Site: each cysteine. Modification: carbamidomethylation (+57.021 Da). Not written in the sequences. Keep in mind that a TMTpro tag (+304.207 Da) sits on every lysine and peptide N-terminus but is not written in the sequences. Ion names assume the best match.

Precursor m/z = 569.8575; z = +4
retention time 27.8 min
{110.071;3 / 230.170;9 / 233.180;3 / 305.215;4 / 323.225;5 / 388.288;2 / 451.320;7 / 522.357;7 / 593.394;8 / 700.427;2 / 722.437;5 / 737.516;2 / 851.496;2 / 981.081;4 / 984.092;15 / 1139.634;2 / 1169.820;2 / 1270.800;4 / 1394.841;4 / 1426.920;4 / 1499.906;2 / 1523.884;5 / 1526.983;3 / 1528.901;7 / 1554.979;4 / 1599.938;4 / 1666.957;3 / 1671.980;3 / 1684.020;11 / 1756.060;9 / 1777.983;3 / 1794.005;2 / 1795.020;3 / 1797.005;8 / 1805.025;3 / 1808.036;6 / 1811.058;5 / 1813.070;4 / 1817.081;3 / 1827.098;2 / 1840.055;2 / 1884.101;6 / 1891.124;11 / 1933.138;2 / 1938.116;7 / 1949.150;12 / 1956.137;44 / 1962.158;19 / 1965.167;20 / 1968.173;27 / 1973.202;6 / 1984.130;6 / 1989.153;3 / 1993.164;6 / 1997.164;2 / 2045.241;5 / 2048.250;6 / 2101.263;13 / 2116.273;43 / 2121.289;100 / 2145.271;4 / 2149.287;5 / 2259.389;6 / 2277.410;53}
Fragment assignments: y1 +K = 451.320; y2 +A = 522.357; y3 +A = 593.394; y4 +E = 722.437; b1 +K = 737.516; b2 +K = 1169.820; b4 +QE = 1426.920; b5 +Q = 1554.979; b6 +E = 1684.020; a5 = 1526.983; intact tag = 305.215
Candidates, best first:
- KKQEQEAAK (prob. 0.90)
Modifications: only the fixed ones
Formula: C76[13C]28H178N18[15N]8O28
Calculated monoisotopic mass: 2275.4006 Da
Mass error: +0.1 ppm
Matched intensity: 10%
Bonds covered: 7 of 8
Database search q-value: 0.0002
Protein match: Cysteine--tRNA ligase, cytoplasmic (Cars1, A6HYC6)
Stretches of unproven order: Q3-E4

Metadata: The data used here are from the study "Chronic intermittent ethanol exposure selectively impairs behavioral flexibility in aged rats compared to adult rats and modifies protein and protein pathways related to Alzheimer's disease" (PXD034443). Sample source (organism): Rattus norvegicus. Recorded for this sample: material: hippocampus; time: young adult (8 weeks old at start); tmt mix: ethanol gavage and water gavage rats; fraction: 14. The digest was prepared with trypsin. Instrument = Q Exactive HF.